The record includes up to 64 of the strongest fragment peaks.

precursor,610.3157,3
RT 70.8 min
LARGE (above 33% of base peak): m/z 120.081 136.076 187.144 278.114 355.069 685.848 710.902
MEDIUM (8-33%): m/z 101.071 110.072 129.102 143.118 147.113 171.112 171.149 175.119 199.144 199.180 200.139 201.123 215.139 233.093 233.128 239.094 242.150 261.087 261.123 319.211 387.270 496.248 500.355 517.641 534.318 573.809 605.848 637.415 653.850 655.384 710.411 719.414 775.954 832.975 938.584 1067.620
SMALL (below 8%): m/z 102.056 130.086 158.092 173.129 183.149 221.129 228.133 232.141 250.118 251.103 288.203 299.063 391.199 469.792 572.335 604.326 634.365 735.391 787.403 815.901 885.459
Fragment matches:
  175.119 y_1 +R
  232.141 y_2 +G
  496.248 y_4 +TY
  885.459 y_6 +FK[+114.0429]
  685.848 y_10++
  815.901 y_12++ +PY
  199.144 b_2 +VV
  158.092 y_1-NH3
  653.850 y_10-CH4SO++
  171.149 a_2
  101.071 Q immonium
  120.081 F immonium
  136.076 Y immonium
Putative peptide: VVPYPLQM[+15.9949]FK[+114.0429]TYGR
Posterior probability: 0.90
Could also be: n/a
Mods: oxidation on M8 and a diglycine remnant of ubiquitin on K10 | Calculated mass: 1827.9342 Da | Error: -4.9 ppm | Matched intensity: 30% | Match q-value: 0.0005 | Order not fixed by the main ion series: P3-Y4, P5-M8, F9-K10, T11-Y12

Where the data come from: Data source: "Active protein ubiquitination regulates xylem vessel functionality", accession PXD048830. The sample was sourced from Arabidopsis thaliana. The sample: material: seedling; treatment: dexamethasone (DEX); dose: 10 uM; time: 6 h; medium: Murashige and Skoog medium; extract: ubiquitin remnant (K-ε-GG) peptide immunoprecipitation. For digestion, trypsin was used. Spectra were acquired by HCD fragmentation; the instrument was Q Exactive Plus.